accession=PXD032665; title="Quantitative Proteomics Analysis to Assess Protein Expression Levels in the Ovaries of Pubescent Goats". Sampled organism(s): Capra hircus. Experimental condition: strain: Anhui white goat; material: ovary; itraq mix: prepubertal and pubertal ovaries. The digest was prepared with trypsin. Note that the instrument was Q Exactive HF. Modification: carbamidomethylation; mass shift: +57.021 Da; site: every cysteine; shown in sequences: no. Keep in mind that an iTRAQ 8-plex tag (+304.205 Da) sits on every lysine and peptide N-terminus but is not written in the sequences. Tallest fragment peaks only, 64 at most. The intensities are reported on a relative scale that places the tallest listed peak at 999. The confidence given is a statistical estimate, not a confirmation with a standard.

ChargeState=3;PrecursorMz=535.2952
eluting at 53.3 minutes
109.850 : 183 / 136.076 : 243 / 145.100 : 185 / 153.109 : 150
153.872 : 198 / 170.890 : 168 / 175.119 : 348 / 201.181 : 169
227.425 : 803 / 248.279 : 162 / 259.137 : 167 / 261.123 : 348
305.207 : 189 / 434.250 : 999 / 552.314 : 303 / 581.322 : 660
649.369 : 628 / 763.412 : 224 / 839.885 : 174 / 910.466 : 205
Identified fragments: {"175.119": "y(1)", "552.314": "y(4)", "649.369": "y(5)", "763.412": "y(6)", "910.466": "y(7)", "434.250": "b(1)", "581.322": "b(2)", "259.137": "y(2)-NH3", "261.123": "int. PY", "136.076": "imm. Y"}
Ranked matches:
  EFLFNPYLTR: 0.99
Mods: only the fixed ones | Chemical formula: C70[13C]7H114N17[15N]O19 | Precursor mass error: -4.7 ppm | Explained intensity: 63% | Backbone bonds with an ion: 7 of 9 | Precursor neutral mass: 1602.864 Da | Residues the ladder does not order: Y7-T9